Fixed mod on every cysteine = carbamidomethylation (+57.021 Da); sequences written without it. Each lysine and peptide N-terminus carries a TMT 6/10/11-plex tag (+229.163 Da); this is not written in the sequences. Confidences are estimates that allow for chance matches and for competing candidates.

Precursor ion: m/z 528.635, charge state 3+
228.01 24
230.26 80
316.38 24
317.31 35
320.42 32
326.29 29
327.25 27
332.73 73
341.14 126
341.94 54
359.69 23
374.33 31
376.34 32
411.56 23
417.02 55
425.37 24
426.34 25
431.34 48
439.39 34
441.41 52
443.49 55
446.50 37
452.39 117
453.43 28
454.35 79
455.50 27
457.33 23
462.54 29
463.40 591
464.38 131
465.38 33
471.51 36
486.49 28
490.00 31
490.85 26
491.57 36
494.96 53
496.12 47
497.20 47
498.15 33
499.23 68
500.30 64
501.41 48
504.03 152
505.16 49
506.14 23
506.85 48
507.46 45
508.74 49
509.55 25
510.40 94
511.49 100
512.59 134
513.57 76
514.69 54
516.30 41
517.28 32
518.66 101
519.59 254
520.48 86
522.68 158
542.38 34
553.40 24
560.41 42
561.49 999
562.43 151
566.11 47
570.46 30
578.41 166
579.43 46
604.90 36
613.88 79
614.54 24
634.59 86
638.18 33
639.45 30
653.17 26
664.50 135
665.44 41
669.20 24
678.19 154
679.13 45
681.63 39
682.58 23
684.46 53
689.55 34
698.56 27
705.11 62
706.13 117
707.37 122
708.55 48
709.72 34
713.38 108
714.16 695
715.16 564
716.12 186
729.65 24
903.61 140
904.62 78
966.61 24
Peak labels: y1 (376.34); y2 (463.40); y3 (578.41); y4 (707.37); y6 (903.61); y6++ (452.39); y9++ (634.59); b1 (317.31); b2 (454.35); b4++ (341.14); b7++ (504.03); b8++ (561.49); b4-NH3 (664.50); precursor-H2O+++ (522.68); b2 13C (455.50); y2 13C (464.38); y3 13C (579.43); b4-NH3 13C (665.44); y4 13C (708.55); y6 13C (904.62)
Best match: SHARPVEDSK
Match probability: 99%
Elemental formula: C62[13C]8H116N18[15N]2O21
Explained intensity: 38%
Order taken from the database: A3-R4, P5-V6

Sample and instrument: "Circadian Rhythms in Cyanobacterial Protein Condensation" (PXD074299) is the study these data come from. Taxon: Synechococcus elongatus PCC 7942 = FACHB-805. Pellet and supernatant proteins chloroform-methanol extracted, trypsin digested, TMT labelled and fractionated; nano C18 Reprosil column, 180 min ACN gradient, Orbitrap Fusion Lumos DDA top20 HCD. Peptides were generated by digestion with trypsin. Spectra were acquired by CID fragmentation; the instrument was Orbitrap Fusion Lumos. Fragment tolerance: 0.5 m/z.